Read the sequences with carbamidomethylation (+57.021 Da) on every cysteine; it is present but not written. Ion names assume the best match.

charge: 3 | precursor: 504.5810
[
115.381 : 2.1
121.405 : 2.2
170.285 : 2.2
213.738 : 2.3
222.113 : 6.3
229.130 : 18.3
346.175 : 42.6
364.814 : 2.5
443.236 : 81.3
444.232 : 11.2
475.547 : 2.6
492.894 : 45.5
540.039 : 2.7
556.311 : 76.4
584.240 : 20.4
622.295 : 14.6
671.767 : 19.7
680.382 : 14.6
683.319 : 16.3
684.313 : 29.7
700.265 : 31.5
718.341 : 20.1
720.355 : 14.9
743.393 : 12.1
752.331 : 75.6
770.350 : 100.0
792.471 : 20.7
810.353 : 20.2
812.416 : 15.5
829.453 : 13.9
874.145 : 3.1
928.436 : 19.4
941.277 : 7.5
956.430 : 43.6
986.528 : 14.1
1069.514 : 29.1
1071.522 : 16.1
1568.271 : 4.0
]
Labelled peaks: 443.236: y(4); 584.240: b(5); 683.319: b(6); 770.350: b(7); 956.430: b(8); 1069.514: b(9); 812.416: y(7)-NH3; 752.331: b(7)-H2O; 928.436: a(8)
Interpretation: YHPDAVSWLPGNR (0.90)
Modifications: none | Elemental formula: C69H98N20O19 | Precursor mass error: -7.0 ppm | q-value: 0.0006 | Protein match: CREG-like beta-barrel domain-containing protein (PDIGIT_LOCUS1332, A0A9W4U3V0) | Protein positions: 170-182 | Species: Periconia digitata | Observed mass: 1510.721 Da

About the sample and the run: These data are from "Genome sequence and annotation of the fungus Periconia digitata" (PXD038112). The sample is from Periconia digitata. Recorded for this sample: strain: Y3 (CNCM I-4278); material: mycelium. Digestion enzyme: trypsin. What were the spectra measured on? timsTOF Pro.